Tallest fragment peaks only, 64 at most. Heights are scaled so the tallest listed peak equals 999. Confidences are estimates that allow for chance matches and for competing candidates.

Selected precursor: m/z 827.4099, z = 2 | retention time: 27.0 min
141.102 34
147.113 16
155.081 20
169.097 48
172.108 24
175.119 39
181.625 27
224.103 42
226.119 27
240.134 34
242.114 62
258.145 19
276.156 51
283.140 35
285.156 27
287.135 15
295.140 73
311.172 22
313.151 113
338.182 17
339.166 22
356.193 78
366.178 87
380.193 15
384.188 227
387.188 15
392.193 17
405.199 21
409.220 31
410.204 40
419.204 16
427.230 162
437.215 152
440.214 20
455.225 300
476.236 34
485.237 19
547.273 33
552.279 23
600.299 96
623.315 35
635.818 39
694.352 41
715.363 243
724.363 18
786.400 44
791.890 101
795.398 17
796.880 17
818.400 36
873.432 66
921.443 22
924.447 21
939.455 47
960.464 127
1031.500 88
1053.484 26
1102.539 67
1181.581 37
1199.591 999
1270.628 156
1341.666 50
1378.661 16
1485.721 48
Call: APGSAAPAASSAPAAAEEK
Estimated probability: 0.99
PTMs: none | Formula: C69H112N20O27 | Precursor mass error: +2.8 ppm | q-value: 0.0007 | Protein: Large ribosomal subunit protein P2 (Rplp2, G3I3H2) | Neutral mass: 1652.805 Da | Termini: one end was not made by the enzyme | Residues the ladder does not order: P13-A14
What each peak is: 141.10 a2+, 147.11 y1+, 155.08 PG internal, 169.10 b2+, 224.10 PGS-H2O internal, 226.12 b3+, 240.13 AAP internal, 242.11 PGS internal, 258.15 y2-H2O+, 276.16 y2+, 285.16 a4+, 287.14 GSAA internal, 295.14 b4-H2O+, 311.17 AAPA internal, 313.15 b4+, 356.19 a5+, 366.18 b5-H2O+, 384.19 b5+, 387.19 y3-H2O+, 405.20 y3+, 427.23 a6+, 440.21 PAAAE internal, 455.23 b6+, 476.24 y4+, 485.24 PAASSA internal, 547.27 y5+, 552.28 b7+, 600.30 y13++, 623.32 b8+, 635.82 y14++, 694.35 b9+, 715.36 y7+, 786.40 y8+, 791.89 y18++, 818.40 precursor-H2O++, 873.43 y9+, 921.44 b12-H2O+, 939.46 b12+, 960.46 y10+, 1031.50 y11+, 1102.54 y12+, 1181.58 y13-H2O+, 1199.59 y13+, 1270.63 y14+, 1341.67 y15+, 1378.66 b17+, 1485.72 y17+

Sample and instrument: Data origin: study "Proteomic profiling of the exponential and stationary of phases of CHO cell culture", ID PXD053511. The biological source of the sample is Cricetulus griseus. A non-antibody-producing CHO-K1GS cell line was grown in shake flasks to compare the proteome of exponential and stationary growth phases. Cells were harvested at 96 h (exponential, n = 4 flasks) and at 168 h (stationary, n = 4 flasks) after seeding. Sample conditions: strain: CHO-K1GS (non-antibody producing); material: cell pellet; medium: CD FortiCHO with 4 mM L-glutamine; treatment: cycloheximide before harvest; dose: 100 µg/ml for 5 min; time: 96 h (exponential phase). Proteolysis was carried out with trypsin. Instrument: Orbitrap Eclipse, HCD.